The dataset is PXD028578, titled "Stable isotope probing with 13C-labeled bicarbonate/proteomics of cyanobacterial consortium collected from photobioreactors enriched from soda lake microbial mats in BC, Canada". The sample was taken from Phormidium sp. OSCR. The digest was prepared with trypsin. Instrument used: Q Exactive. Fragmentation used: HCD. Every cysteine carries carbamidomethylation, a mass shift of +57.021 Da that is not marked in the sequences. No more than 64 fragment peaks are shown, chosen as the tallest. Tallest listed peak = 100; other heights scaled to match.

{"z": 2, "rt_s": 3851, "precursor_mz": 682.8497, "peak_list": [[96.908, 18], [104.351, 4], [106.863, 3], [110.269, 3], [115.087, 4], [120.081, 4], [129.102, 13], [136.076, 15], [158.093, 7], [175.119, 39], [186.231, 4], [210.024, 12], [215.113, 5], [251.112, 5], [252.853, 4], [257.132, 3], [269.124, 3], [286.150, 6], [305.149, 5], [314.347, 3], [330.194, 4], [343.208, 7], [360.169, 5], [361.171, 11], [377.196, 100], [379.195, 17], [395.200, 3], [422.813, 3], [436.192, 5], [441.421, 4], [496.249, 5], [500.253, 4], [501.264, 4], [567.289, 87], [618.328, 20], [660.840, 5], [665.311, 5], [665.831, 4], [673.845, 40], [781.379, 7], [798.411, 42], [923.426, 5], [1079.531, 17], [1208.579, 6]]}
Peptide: ERGQLVDATYGR
Certainty: confident, 99%
Elemental formula: C57H93N19O20 | Mass error: +0.3 ppm | Share of listed intensity explained: 52% | Cleavages seen: 7 of 11 | Neutral mass: 1363.685 Da
Matched peaks: 175.119: y1, 395.200: y3, 496.249: y4, 567.289: y5, 781.379: y7, 1079.531: y10, 618.328: y11(2+), 286.150: b2, 798.411: b7, 158.093: y1-NH3, 215.113: y2-NH3, 269.124: b2-NH3, 673.845: precursor-H2O(2+), 136.076: imm. Y